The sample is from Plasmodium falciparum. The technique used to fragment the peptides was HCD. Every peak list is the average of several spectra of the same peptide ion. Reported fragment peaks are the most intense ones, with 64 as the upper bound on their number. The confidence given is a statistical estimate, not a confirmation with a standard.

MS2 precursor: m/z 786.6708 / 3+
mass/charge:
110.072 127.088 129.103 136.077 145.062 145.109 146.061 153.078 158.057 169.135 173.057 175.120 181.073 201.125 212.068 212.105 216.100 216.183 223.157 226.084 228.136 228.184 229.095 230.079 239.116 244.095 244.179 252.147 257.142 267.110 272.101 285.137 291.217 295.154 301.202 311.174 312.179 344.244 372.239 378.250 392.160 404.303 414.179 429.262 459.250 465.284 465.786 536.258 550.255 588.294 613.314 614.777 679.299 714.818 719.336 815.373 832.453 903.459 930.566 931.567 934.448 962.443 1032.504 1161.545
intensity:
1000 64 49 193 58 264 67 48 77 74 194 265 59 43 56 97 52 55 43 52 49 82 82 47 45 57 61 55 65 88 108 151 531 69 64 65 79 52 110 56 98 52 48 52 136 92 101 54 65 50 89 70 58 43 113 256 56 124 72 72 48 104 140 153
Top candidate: [+144.1021]-VGAGS[+79.9663]DSDFHEEAIMEFHR (confidence 60%); alternatively [+144.1021]-VGAGSDS[+79.9663]DFHEEAIMEFHR (confidence 35%)
Same sequence; the site is what is uncertain.
Labelled peaks (best match):
ion	m/z
y1	175.120
y2	312.179
y3	459.250
y4	588.294
y5	719.336
y7	903.459
y8	1032.504
y9	1161.545
b1	244.179
b2	301.202
b3	372.239
b4	429.262
y2-NH3	295.154
b6-H3PO4	613.314
b8-H3PO4	815.373
b9-H3PO4	962.443
b10-H3PO4^2	550.255
b11-H3PO4^2	614.777
b12-H3PO4^2	679.299
b13-H3PO4^2	714.818
a1	216.183
a3	344.244
int HE-CO	239.116
int FH-CO	257.142
int HE	267.110
int FH	285.137
int FHE	414.179
imm(H)	110.072
cleaved tag	145.109